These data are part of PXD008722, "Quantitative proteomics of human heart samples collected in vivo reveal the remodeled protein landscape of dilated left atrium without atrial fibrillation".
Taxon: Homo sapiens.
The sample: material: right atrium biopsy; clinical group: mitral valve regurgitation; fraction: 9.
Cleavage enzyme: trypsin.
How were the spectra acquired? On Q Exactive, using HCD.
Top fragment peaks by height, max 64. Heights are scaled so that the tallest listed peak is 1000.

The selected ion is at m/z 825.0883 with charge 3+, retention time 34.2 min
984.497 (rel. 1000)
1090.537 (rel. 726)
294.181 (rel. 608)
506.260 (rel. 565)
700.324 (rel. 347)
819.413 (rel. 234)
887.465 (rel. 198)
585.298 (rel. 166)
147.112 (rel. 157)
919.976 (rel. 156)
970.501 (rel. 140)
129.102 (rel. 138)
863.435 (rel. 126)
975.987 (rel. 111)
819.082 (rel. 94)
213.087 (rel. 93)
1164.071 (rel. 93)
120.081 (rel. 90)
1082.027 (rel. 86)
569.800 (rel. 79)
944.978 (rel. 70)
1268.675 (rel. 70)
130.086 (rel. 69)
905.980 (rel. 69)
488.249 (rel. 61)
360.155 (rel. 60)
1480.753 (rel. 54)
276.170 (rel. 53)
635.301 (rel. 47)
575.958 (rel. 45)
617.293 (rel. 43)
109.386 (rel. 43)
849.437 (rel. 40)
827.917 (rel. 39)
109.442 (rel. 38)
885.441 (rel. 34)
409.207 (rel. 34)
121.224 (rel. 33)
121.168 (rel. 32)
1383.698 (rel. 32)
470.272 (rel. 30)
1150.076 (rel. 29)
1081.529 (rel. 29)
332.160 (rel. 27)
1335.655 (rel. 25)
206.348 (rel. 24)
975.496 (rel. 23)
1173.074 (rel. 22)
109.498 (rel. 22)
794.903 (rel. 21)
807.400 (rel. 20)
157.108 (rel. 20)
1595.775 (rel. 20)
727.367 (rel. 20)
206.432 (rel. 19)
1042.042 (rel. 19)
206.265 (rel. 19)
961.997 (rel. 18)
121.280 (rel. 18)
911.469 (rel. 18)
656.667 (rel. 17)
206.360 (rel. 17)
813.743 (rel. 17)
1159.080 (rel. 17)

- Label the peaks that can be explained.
  147.112: y1 +K
294.181: y2 +F
409.207: y3 +D
506.260: y4 +P
635.301: y5 +E
1335.655: y12
794.903: y14²⁺ +PR
887.465: y16²⁺ +GK
944.978: y17²⁺ +D
1159.080: y21²⁺
470.272: b4
585.298: b5 +D
700.324: b6 +D
885.441: b8 +GK
569.800: b10²⁺ +PR
827.917: b15²⁺
863.435: b16²⁺ +A
919.976: b17²⁺ +L
984.497: b18²⁺ +E
1090.537: b20²⁺ +PD
1164.071: b21²⁺ +F
129.102: y1-H2O
130.086: y1-NH3
276.170: y2-H2O
488.249: y4-H2O
617.293: y5-H2O
1150.076: y21-H2O²⁺
911.469: b17-NH3²⁺
975.496: b18-H2O²⁺
975.987: b18-NH3²⁺
1081.529: b20-H2O²⁺
1082.027: b20-NH3²⁺
819.082: parent-H2O³⁺
213.087: internal PD
360.155: internal PDF
120.081: immonium F
819.413: parent-H2O³⁺+i

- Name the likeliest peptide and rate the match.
  RIAEDDGKPRPAFSNALEPDFK
Chance of being right: 99%
Alternatives: none

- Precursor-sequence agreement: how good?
  The calculated value is m/z 825.0872, and the resulting error is +1.3 ppm.

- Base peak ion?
  You are looking at b18²⁺ at m/z 984.497, which corresponds to the first 18 residues (RIAEDDGKPRPAFSNALE), charge 2+.

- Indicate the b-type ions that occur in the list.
  b4, b5, b6, b8, b10, b15, b16, b17, b18, b20 and b21.

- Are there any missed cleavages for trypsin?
  1 skipped, after R1.